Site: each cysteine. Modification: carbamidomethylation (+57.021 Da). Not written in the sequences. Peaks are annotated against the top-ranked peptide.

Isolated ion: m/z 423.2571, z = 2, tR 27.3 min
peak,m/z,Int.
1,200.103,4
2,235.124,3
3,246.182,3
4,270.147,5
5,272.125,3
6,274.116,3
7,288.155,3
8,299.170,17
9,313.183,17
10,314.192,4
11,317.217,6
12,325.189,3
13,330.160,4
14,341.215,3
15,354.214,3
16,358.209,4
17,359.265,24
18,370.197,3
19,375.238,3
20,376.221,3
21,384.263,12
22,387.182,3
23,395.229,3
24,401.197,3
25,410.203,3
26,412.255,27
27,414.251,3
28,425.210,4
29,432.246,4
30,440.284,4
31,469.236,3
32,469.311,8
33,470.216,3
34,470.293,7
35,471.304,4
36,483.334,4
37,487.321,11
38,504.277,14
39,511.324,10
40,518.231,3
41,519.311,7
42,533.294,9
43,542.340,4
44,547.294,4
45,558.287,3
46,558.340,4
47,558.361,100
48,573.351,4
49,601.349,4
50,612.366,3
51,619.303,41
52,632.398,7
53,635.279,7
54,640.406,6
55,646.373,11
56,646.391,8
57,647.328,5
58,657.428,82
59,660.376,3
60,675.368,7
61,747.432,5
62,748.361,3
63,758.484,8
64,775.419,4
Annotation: 200.103: int(AQ), 246.182: y2, 270.147: b3-H2O, 288.155: b3, 299.170: int(VAQ), 341.215: int(QLV), 359.265: y3, 412.255: int(VAQL), 414.251: prec-H2O²⁺, 469.236: b5-H2O, 469.311: y4-H2O, 470.293: y4-NH3, 487.321: y4, 558.361: y5, 640.406: y6-NH3, 657.428: y6, 758.484: y7
Rank 1: STVAQLVK (99%)
Elemental formula: C37H68N10O12
Calculated monoisotopic mass: 844.5018 Da
Precursor error: -2.6 ppm
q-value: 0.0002
Protein: ATP synthase F(1) complex subunit alpha, mitochondrial (ATP5F1A, P25705)
Position in protein: 254-261
Observed mass: 844.500 Da

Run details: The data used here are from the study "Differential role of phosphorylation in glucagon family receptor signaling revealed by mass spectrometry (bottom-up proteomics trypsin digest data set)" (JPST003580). The sample was prepared from Homo sapiens. The study asks which C-terminal tail residues of glucagon-family class B1 GPCRs (GCGR, GIPR, GLP-1R) become phosphorylated after agonist stimulation. In this bottom-up dataset, HEK293-derived cells transiently expressing FLAG-tagged GCGR or GIPR were stimulated for 10 min with 1 µM native peptide agonist or DMSO vehicle. In a further GCGR experiment, cells were treated with a biotinylated agonist or antagonist and the receptor was enriched on streptavidin. Receptors were immunoprecipitated or enriched and digested with trypsin for phosphopeptide quantification. Sample conditions: strain: FreeStyle 293-F; material: cells; treatment: glucagon (1-29); dose: 1 µM; time: 10 min. The protease used was trypsin.